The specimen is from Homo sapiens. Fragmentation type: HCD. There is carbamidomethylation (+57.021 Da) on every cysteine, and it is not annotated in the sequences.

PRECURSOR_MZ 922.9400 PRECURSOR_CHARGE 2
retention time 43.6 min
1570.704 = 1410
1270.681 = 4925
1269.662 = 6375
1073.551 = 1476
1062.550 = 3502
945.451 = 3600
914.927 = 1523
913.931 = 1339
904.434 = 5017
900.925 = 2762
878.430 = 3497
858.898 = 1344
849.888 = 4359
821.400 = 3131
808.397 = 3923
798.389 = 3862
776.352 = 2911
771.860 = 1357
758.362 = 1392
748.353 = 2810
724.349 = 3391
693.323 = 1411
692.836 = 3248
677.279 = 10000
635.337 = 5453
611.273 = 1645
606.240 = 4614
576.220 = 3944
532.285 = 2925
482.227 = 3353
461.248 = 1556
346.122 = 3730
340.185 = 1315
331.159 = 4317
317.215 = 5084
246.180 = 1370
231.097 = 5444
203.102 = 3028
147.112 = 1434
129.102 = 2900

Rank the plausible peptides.
TETEDPVKFHEAWQK
Confidence in the match: very high, 99%
Alternative assignments: -

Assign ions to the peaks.
147.112: y1
461.248: y3
532.285: y4
798.389: y6
945.451: y7
1073.551: y8
1269.662: y10
635.337: y10^2
231.097: b2
576.220: b5
1570.704: b13
849.888: b14^2
129.102: y1-18
203.102: a2
913.931: precursor-18^2
346.122: internal-TED

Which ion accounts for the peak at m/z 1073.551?
The signal at m/z 1073.551 is annotated y8: the last 8 residues (KFHEAWQK), charge 1+.

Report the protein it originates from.
CTP synthase 2 (CTPS2, Q9NRF8), residues 346 to 360.